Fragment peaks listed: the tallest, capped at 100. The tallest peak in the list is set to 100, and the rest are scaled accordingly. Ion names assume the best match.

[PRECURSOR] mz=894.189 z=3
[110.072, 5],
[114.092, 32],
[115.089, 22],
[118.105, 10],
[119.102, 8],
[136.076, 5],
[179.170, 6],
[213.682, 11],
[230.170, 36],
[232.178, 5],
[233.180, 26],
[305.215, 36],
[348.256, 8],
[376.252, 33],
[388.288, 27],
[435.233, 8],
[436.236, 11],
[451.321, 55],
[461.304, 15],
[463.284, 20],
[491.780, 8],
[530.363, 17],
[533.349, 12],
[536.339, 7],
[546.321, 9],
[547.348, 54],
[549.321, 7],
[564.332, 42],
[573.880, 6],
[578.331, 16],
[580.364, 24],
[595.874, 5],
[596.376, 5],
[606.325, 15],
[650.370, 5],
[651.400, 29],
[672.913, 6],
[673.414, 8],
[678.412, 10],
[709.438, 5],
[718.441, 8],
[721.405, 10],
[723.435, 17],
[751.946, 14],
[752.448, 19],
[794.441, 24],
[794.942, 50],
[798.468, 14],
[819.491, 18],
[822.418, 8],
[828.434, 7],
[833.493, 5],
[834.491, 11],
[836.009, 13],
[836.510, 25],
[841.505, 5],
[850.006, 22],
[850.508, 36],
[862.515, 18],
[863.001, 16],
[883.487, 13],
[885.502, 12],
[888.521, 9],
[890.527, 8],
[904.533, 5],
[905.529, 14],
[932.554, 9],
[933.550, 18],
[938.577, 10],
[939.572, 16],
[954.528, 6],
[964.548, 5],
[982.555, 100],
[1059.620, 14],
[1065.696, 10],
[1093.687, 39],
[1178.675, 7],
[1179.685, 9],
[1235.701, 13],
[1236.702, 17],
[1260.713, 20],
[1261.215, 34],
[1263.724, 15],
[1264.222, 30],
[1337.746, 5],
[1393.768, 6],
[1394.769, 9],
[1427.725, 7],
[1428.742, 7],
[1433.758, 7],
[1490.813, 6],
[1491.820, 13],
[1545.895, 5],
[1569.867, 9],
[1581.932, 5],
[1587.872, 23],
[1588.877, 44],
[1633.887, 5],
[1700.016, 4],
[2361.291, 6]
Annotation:
- 451.321: y1
- 580.364: y2
- 651.400: y3
- 798.468: y4
- 885.502: y5
- 982.555: y6
- 491.780: y6(2+)
- 1178.675: y8
- 1235.701: y9
- 1393.768: y11
- 1490.813: y12
- 1587.872: y13
- 794.441: y13(2+)
- 376.252: b1
- 463.284: b2
- 564.332: b3
- 1093.687: b5
- 547.348: b5(2+)
- 595.874: b6(2+)
- 672.913: b8(2+)
- 723.435: b9(2+)
- 751.946: b10(2+)
- 850.006: b12(2+)
- 964.548: y6-18
- 1569.867: y13-18
- 546.321: b3-18
- 1581.932: b11-18
- 348.256: a1
- 536.339: a3
- 1065.696: a5
- 888.521: precursor-17(3+)
- 530.363: internal PK(+304.21)
- 718.441: internal STPK(+304.21)
- 305.215: whole tag
- 596.376: b6(2+) iso1
- 673.414: b8(2+) iso1
- 752.448: b10(2+) iso1
- 850.508: b12(2+) iso1
- 1179.685: y8 iso1
- 1236.702: y9 iso1
- 1394.769: y11 iso1
Best match: (+304.21)-ASTPK(+304.21)PPGTGPVPSFAEK(+304.21)
Confidence in the match: secure
Alternative assignments: none close
PTMs: a TMTpro tag on the N-terminus, a TMTpro tag on K5 and a TMTpro tag on K18 | Formula: C104[13C]21H201N23[15N]6O34 | Monoisotopic mass: 2679.5417 Da | Matched intensity: 50% | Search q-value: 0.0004 | Organism: Homo sapiens

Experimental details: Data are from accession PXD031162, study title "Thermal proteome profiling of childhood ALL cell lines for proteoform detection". The sample was taken from Homo sapiens. Recorded for this sample: material: cells; health: childhood B cell precursor acute lymphoblastic leukemia; extract: soluble protein after heat treatment; fraction: 55. Protease: trypsin. The instrument in this experiment was Q Exactive HF; ions were fragmented by HCD.